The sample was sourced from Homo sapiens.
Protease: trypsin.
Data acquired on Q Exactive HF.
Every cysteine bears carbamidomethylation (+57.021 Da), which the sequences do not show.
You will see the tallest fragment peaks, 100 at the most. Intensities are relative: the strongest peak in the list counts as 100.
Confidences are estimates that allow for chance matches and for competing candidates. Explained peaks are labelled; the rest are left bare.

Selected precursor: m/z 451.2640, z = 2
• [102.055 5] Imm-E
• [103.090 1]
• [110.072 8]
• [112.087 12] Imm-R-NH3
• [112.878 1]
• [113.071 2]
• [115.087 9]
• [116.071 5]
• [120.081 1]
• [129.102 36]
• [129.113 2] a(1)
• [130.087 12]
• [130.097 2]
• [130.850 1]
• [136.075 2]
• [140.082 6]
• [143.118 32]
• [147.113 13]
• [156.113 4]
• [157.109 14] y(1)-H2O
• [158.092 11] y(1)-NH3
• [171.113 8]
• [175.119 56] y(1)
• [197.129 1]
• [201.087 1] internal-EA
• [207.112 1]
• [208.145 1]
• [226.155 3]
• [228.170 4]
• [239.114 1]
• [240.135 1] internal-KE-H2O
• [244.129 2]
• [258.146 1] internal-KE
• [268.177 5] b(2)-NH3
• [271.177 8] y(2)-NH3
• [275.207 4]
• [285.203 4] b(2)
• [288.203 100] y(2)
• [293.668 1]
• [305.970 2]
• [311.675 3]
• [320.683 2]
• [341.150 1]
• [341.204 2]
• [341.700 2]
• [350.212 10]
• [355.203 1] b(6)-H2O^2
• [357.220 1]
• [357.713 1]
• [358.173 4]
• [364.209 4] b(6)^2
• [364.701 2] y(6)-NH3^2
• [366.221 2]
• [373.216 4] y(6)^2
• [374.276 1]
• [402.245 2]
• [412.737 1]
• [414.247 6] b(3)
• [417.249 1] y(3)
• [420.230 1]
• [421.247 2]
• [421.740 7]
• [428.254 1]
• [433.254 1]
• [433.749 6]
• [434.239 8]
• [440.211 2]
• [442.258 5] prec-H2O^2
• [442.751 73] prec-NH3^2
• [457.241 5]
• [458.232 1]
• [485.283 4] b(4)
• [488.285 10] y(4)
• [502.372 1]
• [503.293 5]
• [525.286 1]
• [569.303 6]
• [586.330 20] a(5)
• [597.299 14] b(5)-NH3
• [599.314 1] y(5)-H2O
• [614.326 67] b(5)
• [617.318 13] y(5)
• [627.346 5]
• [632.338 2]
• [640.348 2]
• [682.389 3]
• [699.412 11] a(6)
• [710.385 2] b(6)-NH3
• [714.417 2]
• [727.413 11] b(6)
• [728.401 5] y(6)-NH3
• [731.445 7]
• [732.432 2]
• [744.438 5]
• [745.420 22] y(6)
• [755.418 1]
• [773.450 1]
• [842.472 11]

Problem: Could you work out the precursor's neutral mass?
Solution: 900.513 Da [(m/z − 1.00728) × 2].

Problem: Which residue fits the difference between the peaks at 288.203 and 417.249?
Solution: They sit 129.046 apart, and that matches glutamate (E) (residue mass 129.043).

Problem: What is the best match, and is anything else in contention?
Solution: RKEAELR (almost certain, 99%)

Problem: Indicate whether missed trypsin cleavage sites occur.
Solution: 2, after R1 and K2.

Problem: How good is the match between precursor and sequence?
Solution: Since the calculated m/z is 451.2643, the error works out to -0.7 ppm.

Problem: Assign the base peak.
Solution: At m/z 288.203 the ion is y(2), which denotes the last 2 residues (LR), charge 1+.

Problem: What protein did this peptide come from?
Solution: Long-chain-fatty-acid--CoA ligase 1 (ACSL1, P33121), residues 396 to 402 (other genes whose proteins hold it: 1).